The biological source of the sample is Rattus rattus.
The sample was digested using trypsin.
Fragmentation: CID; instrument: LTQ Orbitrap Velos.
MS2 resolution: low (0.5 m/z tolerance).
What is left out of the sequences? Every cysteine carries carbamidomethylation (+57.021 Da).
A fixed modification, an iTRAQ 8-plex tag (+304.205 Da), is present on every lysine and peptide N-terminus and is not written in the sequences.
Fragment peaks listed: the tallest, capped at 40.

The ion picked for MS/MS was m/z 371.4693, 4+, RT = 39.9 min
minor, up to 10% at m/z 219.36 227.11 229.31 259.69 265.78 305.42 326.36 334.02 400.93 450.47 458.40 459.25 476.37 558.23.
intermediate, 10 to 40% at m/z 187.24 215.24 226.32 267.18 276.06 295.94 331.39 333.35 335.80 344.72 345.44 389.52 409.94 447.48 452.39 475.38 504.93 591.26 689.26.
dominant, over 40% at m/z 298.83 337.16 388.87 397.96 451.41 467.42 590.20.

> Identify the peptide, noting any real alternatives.
1. GLDVEDVK [99%]

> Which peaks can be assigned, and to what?
397.96 (y4^2); 590.20 (b3); 451.41 (y1); 467.42 (b6^2); 409.94 (b5^2); 475.38 (b2); 333.35 (y3^2); 226.32 (y1^2); 447.48 (y5^2); 345.44 (b4^2); 689.26 (b4); 591.26 (b3 iso1); 504.93 (y6^2); 452.39 (y1 iso1); 400.93 (b5-18^2); 476.37 (b2 iso1)